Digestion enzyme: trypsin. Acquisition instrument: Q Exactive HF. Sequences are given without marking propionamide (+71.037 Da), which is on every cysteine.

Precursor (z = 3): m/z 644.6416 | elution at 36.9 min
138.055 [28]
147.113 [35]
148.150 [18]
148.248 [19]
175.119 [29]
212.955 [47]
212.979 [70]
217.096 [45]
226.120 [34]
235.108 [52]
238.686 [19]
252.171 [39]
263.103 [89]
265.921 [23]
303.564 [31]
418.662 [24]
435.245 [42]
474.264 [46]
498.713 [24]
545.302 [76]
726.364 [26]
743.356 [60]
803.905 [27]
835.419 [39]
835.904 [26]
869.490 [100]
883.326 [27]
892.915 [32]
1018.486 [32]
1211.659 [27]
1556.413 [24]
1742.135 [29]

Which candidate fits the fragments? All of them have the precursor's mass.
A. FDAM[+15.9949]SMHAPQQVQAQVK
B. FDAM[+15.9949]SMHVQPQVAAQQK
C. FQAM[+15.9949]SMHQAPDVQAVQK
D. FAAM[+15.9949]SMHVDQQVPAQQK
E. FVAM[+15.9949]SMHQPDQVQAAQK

Option: B; peptide: FDAM[+15.9949]SMHVQPQVAAQQK. Count the b and y ions that match: 6 for A, 10 for B, 2 for C, 3 for D and 3 for E.

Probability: 90%
Alternatives: FDAMSM[+15.9949]HVQPQVAAQQK (10%)
Peak assignments (top candidate): 147.113 -> y1 +K, 474.264 -> y4 +AQQ, 545.302 -> y5 +A, 869.490 -> y8 +PQV, 435.245 -> y8(2+), 726.364 -> y13(2+), 835.419 -> y15(2+) +AM[+15.9949], 892.915 -> y16(2+) +D, 263.103 -> b2 +FD, 418.662 -> b7(2+), 235.108 -> a2, 226.120 -> int(QP)